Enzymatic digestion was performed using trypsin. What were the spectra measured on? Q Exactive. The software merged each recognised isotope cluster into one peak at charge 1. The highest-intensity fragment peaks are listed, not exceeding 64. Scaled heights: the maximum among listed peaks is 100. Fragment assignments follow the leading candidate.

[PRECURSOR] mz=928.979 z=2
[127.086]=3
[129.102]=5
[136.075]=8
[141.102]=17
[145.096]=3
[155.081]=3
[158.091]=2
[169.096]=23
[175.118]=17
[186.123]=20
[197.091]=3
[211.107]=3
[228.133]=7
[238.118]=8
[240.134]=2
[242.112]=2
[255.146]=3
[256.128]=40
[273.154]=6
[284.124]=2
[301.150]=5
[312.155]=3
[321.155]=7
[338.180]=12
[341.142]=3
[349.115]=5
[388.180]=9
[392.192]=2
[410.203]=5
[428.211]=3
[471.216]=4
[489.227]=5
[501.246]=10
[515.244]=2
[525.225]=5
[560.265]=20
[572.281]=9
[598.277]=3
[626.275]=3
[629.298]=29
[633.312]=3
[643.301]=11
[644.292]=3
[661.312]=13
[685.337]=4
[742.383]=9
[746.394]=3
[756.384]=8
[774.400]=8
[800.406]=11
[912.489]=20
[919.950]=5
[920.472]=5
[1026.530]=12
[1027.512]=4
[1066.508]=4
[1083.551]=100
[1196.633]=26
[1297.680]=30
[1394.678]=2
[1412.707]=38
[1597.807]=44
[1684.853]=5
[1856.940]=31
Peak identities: 175.12 [y1]; 338.18 [y2]; 501.25 [y3]; 572.28 [y4]; 629.30 [y5]; 742.38 [y6]; 912.49 [y8]; 1026.53 [y9]; 1083.55 [y10]; 1196.63 [y11]; 1297.68 [y12]; 1412.71 [y13]; 1684.85 [y15]; 560.27 [b5]; 661.31 [b6]; 774.40 [b7]; 158.09 [y1-17]; 321.16 [y2-17]; 155.08 [b2-18]; 242.11 [b3-18]; 428.21 [b4-17]; 643.30 [b6-18]; 756.38 [b7-18]; 145.10 [a2]; 633.31 [a6]; 1856.94 [prec]; 228.13 [internal-NL]; 255.15 [internal-SK[+57.0215]-18]; 273.15 [internal-SK[+57.0215]]; 301.15 [internal-K[+57.0215]D]; 388.18 [internal-SK[+57.0215]D]; 489.23 [internal-TSK[+57.0215]D]; 136.08 [immonium Y]
Proposed peptide: ATSK[+57.0215]DTIGNLGLGAYYR [0.75]
Measured neutral mass: 1855.943 Da